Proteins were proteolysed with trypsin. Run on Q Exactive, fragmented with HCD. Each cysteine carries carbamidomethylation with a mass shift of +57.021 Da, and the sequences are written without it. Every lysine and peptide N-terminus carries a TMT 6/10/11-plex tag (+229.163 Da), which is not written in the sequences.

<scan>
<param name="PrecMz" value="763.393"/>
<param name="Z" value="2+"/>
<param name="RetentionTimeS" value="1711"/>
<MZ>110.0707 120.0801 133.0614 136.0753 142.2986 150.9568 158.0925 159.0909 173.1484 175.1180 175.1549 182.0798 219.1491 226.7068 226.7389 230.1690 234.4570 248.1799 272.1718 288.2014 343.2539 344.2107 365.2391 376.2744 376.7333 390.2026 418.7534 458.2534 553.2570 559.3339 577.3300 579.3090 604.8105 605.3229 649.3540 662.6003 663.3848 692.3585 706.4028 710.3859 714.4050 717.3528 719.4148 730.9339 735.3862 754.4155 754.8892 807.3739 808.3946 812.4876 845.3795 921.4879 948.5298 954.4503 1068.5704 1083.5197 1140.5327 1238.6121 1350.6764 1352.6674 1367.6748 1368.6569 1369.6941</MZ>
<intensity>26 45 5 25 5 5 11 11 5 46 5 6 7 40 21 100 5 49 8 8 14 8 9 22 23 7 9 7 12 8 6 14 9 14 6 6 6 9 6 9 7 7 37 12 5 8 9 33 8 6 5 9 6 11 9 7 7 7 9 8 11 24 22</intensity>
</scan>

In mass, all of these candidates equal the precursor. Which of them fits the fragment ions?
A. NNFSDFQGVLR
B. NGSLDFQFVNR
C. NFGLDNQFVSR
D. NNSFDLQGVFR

Answer: A
b and y ions matched: 11 for A, 2 for B, 2 for C and 7 for D.

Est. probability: 90%
Matched peaks: y1 (175.1180); y2 (288.2014); y6 (719.4148); y8 (921.4879); b1 (344.2107); b2 (458.2534); b3 (605.3229); b4 (692.3585); b5 (807.3739); b6 (954.4503); b9 (1238.6121); y1-NH3 (158.0925); a3 (577.3300); p-NH3++ (754.8892); imm F (120.0801); intact tag (230.1690)